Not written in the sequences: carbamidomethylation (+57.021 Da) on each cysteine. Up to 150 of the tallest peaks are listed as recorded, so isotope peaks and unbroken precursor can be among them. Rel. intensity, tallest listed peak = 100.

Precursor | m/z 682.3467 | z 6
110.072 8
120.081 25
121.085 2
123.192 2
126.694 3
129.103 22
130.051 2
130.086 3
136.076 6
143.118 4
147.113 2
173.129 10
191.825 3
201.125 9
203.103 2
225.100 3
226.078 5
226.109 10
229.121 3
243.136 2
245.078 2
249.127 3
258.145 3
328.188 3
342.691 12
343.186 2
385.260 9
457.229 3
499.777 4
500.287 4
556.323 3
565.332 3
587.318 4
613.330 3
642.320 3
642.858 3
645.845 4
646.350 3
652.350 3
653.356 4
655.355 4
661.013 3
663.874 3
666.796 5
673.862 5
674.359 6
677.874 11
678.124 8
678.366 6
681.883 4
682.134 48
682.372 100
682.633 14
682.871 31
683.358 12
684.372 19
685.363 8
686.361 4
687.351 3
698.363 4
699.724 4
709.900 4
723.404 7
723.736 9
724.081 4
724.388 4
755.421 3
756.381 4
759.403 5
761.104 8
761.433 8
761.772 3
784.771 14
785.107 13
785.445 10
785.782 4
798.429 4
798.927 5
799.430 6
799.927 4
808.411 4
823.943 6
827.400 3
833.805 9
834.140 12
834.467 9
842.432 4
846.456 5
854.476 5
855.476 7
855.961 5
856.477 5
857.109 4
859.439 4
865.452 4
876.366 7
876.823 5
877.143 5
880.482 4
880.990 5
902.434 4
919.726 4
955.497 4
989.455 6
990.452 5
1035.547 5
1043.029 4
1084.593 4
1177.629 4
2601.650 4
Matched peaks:
120.08 → F immonium
684.37 → y6
784.77 → y22^3
785.11 → y22^3 13C
834.14 → y23^3 13C
342.69 → y6^2
785.45 → y22^3 13C2
173.13 → a2
723.74 → y20^3 13C
833.81 → y23^3
201.13 → b2
385.26 → y3
761.10 → y21^3
761.43 → y21^3 13C
110.07 → H immonium
723.40 → y20^3
989.46 → b9
823.94 → y15^2
876.82 → y24^3
990.45 → b9 13C
880.99 → y16^2 13C
854.48 → y8
666.80 → b12^2
785.78 → y22^3 13C3
880.48 → y16^2
709.90 → y13^2
1084.59 → y20^2
645.85 → y12^2
699.72 → y19^3
587.32 → y5
500.29 → y4
761.77 → y21^3 13C2
646.35 → y12^2 13C
121.09 → F immonium 13C
ID: LSDVDRDGMLDDEEFALASHLIEVKLEGHGLPSDLPR
Estimated probability: 99%
Modified residues: none; Chemical formula: C177H282N48O61S; Calculated monoisotopic mass: 4088.0161 Da; Precursor error: +5.0 ppm; Intensity explained: 33%; Bonds covered: 18 of 36; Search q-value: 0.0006; Source protein: EH domain-containing protein 2 (EHD2, A0ABM5ETG0); Organism: Pogona vitticeps; Residues whose order the peaks leave open: L1-S2, D3-M9, L10-D12, S19-L21, E23-V24, L26-H29, G30-L31, L35-R37

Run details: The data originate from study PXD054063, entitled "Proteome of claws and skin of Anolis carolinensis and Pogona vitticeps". Organisms in this study: Anolis carolinensis and Pogona vitticeps. Experimental condition: material: back skin. Digestion was done with trypsin. Acquired on Orbitrap Exploris 480 with HCD.